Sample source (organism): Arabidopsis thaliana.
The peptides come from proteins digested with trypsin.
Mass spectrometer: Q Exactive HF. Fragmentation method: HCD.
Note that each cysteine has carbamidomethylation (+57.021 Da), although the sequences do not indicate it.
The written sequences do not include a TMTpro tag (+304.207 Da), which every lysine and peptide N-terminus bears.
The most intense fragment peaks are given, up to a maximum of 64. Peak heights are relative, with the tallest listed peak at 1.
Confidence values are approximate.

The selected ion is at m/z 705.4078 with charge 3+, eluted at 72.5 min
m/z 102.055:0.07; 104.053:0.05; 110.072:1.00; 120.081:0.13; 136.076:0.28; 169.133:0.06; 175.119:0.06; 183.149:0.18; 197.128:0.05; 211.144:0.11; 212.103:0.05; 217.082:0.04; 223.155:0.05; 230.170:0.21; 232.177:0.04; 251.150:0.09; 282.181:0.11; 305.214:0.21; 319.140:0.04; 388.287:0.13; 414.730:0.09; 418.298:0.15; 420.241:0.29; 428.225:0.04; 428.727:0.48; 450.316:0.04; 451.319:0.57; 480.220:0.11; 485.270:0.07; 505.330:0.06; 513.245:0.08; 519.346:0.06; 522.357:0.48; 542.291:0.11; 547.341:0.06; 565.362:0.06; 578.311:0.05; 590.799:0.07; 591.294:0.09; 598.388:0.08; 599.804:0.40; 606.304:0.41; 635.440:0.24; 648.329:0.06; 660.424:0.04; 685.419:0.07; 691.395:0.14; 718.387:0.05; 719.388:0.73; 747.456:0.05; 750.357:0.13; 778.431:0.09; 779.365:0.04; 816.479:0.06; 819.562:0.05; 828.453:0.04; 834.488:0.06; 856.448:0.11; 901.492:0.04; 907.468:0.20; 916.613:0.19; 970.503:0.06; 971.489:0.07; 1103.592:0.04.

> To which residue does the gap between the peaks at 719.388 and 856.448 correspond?
The difference is 137.060, which corresponds to histidine (H), residue mass 137.059.

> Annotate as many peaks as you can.
y1 451.319, y2 522.357, y3 635.440, y5 819.562, y6 916.613, b1 420.241, b3 606.304, b4 719.388, b5 856.448, b5++ 428.727, b6++ 485.270, b7++ 542.291, b8++ 599.804, b9++ 648.329, y2-NH3 505.330, b8-H2O++ 590.799, b8-NH3++ 591.294, a3 578.311, a4 691.395, a5 828.453, int PL-CO 183.149, int PL 211.144, int IH-CO 223.155, int IH 251.150, int PLA 282.181, int HLND 480.220, imm(E) 102.055, imm(H) 110.072, whole tag 305.214

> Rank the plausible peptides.
1) N[+0.9840]GEIHLNDPLAIAK, 0.99